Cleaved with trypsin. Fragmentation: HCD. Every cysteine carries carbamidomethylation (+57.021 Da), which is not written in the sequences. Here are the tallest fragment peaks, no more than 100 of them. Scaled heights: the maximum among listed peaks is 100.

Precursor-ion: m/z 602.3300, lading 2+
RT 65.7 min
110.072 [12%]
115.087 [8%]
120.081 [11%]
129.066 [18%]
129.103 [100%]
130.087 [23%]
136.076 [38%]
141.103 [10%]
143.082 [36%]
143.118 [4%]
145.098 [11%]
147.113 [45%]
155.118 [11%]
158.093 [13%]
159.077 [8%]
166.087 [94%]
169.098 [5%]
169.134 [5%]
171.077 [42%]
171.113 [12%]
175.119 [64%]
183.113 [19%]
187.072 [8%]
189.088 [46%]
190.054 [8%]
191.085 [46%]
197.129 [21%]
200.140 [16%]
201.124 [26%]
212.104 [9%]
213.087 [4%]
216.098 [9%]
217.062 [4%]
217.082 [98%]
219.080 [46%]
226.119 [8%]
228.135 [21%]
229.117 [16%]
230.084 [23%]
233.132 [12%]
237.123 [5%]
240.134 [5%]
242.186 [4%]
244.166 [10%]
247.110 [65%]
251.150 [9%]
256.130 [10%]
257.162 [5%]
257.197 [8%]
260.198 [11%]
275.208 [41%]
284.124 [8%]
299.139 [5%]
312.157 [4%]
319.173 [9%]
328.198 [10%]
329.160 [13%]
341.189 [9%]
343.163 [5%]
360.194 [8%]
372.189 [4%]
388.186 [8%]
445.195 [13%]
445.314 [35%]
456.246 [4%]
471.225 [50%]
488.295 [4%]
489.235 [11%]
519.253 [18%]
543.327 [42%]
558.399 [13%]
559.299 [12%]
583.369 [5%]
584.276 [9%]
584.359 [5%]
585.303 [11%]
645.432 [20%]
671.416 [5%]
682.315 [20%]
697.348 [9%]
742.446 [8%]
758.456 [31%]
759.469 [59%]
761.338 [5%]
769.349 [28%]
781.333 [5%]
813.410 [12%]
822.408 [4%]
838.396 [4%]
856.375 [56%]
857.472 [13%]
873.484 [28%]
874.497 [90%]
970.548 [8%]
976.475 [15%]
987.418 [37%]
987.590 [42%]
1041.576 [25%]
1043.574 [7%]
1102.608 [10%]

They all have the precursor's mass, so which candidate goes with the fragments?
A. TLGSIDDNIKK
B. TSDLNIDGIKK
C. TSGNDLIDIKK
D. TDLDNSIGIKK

D

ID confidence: fairly high, 90%
Peak annotations:
- y1-H2O, 129.103
- y1-NH3, 130.087
- y1, 147.113
- a2, 189.088
- b2, 217.082
- y2-H2O, 257.197
- y2, 275.208
- b3-H2O, 312.157
- internal-LDN, 343.163
- internal-NSIG, 372.189
- b4, 445.195
- y4, 445.314
- y5, 558.399
- y6, 645.432
- y7-NH3, 742.446
- y7, 759.469
- y8-NH3, 857.472
- y8, 874.497
- y9, 987.590
- y10, 1102.608